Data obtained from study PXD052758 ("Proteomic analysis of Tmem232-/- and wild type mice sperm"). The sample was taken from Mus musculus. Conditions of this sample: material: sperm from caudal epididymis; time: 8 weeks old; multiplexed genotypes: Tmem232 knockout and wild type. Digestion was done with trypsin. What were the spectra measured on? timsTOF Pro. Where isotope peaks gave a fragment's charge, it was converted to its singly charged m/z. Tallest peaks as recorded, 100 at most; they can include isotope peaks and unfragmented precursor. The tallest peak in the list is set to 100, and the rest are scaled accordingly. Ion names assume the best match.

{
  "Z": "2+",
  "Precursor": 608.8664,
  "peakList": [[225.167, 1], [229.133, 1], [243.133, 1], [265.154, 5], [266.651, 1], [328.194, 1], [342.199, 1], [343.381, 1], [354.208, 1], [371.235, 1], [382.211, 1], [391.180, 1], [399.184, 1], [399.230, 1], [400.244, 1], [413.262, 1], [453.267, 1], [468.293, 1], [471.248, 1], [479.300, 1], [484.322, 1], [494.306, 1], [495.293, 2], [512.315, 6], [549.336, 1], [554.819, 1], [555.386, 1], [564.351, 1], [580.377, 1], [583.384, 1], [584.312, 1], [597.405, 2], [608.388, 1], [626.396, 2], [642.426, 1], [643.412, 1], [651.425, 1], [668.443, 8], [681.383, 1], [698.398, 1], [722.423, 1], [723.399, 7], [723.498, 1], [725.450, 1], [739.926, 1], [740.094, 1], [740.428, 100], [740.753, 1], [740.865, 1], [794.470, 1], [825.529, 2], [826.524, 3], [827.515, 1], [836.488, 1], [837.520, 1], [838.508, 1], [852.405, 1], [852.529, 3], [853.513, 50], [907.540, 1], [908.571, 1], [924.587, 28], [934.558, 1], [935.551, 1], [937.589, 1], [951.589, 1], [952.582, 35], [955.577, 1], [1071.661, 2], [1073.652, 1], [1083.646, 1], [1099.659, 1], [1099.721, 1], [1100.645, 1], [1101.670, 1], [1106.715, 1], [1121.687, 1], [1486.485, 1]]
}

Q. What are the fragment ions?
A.
b6: 740.428
b7: 853.513
b8: 952.582
a8: 924.587
b6-NH3: 723.399
b4: 512.315
y2: 265.154
b4-NH3: 495.293
b3: 399.230
b8-NH3: 935.551
b7-NH3: 836.488
a4: 484.322
b4-H2O: 494.306
a3: 371.235
b6-H2O: 722.423
int. IE: 243.133
int. LLD: 342.199
b8-H2O: 934.558
b3-NH3: 382.211
b9: 1099.659

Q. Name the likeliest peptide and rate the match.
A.
* RIELLDIVFV (high)

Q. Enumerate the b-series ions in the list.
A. b3, b4, b6, b7, b8 and b9.

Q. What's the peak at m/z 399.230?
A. It is b3 at m/z 399.230: the first 3 residues (RIE), charge 1+.